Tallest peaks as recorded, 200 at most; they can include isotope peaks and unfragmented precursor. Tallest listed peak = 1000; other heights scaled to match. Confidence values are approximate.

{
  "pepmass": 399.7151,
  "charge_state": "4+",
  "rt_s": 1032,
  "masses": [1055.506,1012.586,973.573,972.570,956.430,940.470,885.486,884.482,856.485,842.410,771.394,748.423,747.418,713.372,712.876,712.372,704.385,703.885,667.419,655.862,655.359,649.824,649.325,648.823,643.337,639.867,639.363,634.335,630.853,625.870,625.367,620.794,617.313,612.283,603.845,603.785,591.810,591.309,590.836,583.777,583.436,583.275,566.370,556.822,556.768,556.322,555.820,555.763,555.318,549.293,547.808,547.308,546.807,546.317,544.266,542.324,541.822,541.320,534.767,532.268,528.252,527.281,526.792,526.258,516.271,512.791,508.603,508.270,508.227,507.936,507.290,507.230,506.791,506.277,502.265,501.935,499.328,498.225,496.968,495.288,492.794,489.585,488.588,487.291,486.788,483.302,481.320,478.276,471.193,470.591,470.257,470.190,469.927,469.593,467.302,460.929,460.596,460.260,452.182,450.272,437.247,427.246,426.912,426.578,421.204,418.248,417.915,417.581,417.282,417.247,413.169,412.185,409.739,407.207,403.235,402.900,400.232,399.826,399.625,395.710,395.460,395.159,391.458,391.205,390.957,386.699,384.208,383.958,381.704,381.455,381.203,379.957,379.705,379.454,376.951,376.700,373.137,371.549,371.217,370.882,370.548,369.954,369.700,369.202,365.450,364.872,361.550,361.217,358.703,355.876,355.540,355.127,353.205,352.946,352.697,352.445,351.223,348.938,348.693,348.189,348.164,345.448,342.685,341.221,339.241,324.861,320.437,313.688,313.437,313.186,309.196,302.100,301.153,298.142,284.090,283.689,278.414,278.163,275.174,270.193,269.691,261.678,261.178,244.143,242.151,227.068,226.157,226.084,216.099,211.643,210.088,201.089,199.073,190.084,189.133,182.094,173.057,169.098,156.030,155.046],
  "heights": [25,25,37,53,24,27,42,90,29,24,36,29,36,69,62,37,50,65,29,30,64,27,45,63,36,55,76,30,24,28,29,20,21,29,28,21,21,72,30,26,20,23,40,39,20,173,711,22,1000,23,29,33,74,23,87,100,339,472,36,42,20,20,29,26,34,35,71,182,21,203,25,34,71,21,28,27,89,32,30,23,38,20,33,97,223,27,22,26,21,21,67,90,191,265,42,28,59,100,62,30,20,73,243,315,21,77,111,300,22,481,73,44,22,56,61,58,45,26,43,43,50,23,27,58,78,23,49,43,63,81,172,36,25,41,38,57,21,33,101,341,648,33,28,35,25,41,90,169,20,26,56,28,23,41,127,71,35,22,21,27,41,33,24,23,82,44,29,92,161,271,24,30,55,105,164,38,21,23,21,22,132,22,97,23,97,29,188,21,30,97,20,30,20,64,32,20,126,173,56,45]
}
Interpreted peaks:
y2	190.08
b2	226.16
b3	339.24
b4	467.30
b5	566.37
b5^2	283.69
b8	972.57
b8^2	486.79
b8^3	324.86
b9^2	555.32
b9^3	370.55
b10^2	603.85
b10^3	402.90
b11^2	639.36
b11^3	426.58
b12^2	703.89
b12^3	469.59
y2-NH3	173.06
y3-NH3	302.10
y4-NH3	373.14
y5-NH3	470.19
y9-NH3^2	507.23
y11-NH3^2	620.79
b4-NH3	450.27
b5-NH3^2	275.17
b8-NH3^2	478.28
b9-H2O^2	546.32
b9-NH3^2	546.81
b11-NH3^2	630.85
prec-NH3^4	395.46
PAE internal	298.14
IQV internal	341.22
SRH internal	381.20
YSR internal	407.21
PAEN internal	412.19
VYSR internal	506.28
YSRH internal	544.27
b9^3 iso1	370.88
b9^3 iso2	371.22
b9^3 iso3	371.55
prec-NH3^4 iso1	395.71
b10^3 iso1	403.24
b11^3 iso1	426.91
b11^3 iso2	427.25
b12^3 iso1	469.93
b12^3 iso2	470.26
b12^3 iso3	470.59
y5-NH3 iso1	471.19
b8^2 iso1	487.29
b9-NH3^2 iso1	547.31
b9-NH3^2 iso2	547.81
b9^2 iso1	555.82
b9^2 iso2	556.32
b9^2 iso3	556.82
b11^2 iso1	639.87
b12^2 iso1	704.39
b8 iso1	973.57
Call: PKIQVYSRHPAENG, probability 99%
Formula: C70H110N22O21; Monoisotopic mass: 1594.8216 Da; Bonds covered: 9 of 13; From protein: Beta-2-microglobulin (B2M, P61769); Residues: 25-38; Species: Homo sapiens; Neutral mass: 1594.831 Da

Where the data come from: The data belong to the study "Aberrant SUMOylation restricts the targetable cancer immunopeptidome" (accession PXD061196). Material from Homo sapiens was analysed. The sample: strain: Karpas-1106P; material: cells (cell line); health: primary mediastinal large B-cell lymphoma; extract: HLA class-I bound peptides (W6/32 immunopurification). Undigested sample; no protease applied. Instrument = Q Exactive; fragmentation = HCD.